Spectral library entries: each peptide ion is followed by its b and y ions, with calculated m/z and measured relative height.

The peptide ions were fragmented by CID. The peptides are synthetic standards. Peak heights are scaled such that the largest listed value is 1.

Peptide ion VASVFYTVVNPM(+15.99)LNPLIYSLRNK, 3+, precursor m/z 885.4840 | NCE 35
1330.784|0.02 <y11+>,
1278.188|0.01 <y22++>,
1242.670|0.14 <y21++>,
1217.700|0.03 <y10+>,
1199.154|0.06 <y20++>,
1149.619|0.93 <y19++>,
1103.657|0.09 <y9+>,
1080.572|0.06 <b10+>,
1076.085|0.86 <y18++>,
1006.604|0.02 <y8+>,
994.554|1.00 <y17++>,
966.529|0.04 <b9+>,
944.030|0.40 <y16++>,
894.495|0.29 <y15++>,
893.520|0.02 <y7+>,
867.461|0.12 <b8+>,
844.961|0.88 <y14++>,
787.940|0.72 <y13++>,
780.436|0.11 <y6+>,
768.393|0.04 <b7+>,
739.413|0.01 <y12++>,
667.345|0.07 <b6+>,
665.896|0.09 <y11++>,
617.373|0.02 <y5+>,
609.354|0.02 <y10++>,
552.332|0.03 <y9++>,
504.282|0.04 <b5+>,
357.213|0.01 <b4+>

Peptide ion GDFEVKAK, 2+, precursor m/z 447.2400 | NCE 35
747.367|0.08 <b7+>,
721.424|0.15 <y6+>,
574.356|0.28 <y5+>,
548.235|0.06 <b5+>,
418.729|0.21 <y7++>,
361.216|1.00 <y6++>,
346.245|0.11 <y3+>,
320.124|0.06 <b3+>,
218.150|0.10 <y2+>,
173.056|0.04 <b2+>,
147.113|0.04 <y1+>

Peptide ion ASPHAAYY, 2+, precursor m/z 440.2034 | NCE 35
808.362|0.01 <y7+>,
721.330|0.42 <y6+>,
698.326|1.00 <b7+>,
535.262|0.26 <b6+>,
487.219|0.03 <y4+>,
464.225|0.04 <b5+>,
416.182|0.01 <y3+>,
404.685|0.03 <y7++>,
393.188|0.03 <b4+>,
361.169|0.16 <y6++>,
349.666|0.13 <b7++>,
345.145|0.30 <y2+>,
182.081|0.59 <y1+>,
159.076|0.10 <b2+>

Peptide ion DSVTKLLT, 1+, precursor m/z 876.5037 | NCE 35
761.477|0.09 <y7+>,
757.445|1.00 <b7+>,
644.361|0.45 <b6+>,
575.376|0.05 <y5+>,
531.277|0.10 <b5+>,
474.329|0.03 <y4+>,
403.182|0.10 <b4+>

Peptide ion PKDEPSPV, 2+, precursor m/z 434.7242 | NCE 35
771.388|0.04 <y7+>,
751.362|0.01 <b7+>,
654.309|0.92 <b6+>,
643.293|0.03 <y6+>,
567.277|0.09 <b5+>,
528.266|0.01 <y5+>,
470.225|0.17 <b4+>,
399.224|0.17 <y4+>,
376.185|0.44 <b7++>,
341.182|0.04 <b3+>,
327.658|0.01 <b6++>,
302.171|0.06 <y3+>,
284.142|0.02 <b5++>,
226.155|0.06 <b2+>,
215.139|1.00 <y2+>

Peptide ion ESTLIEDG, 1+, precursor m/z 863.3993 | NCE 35
788.367|1.00 <b7+>,
734.357|0.04 <y7+>,
673.340|0.55 <b6+>,
647.325|0.14 <y6+>,
546.277|0.07 <y5+>,
544.298|0.87 <b5+>,
433.193|0.11 <y4+>,
431.214|0.21 <b4+>,
320.109|0.02 <y3+>,
318.130|0.03 <b3+>

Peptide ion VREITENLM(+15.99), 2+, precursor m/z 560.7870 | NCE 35
955.521|1.00 <b8+>,
865.397|0.06 <y7+>,
842.437|0.35 <b7+>,
736.355|0.02 <y6+>,
728.394|0.35 <b6+>,
623.271|0.33 <y5+>,
599.351|0.27 <b5+>,
522.223|0.11 <y4+>,
511.253|0.05 <y8++>,
498.303|0.50 <b4+>,
478.264|0.19 <b8++>,
421.722|0.05 <b7++>,
393.180|0.20 <y3+>,
385.219|0.04 <b3+>,
364.701|0.02 <b6++>,
279.137|0.24 <y2+>,
256.177|0.05 <b2+>,
166.053|0.16 <y1+>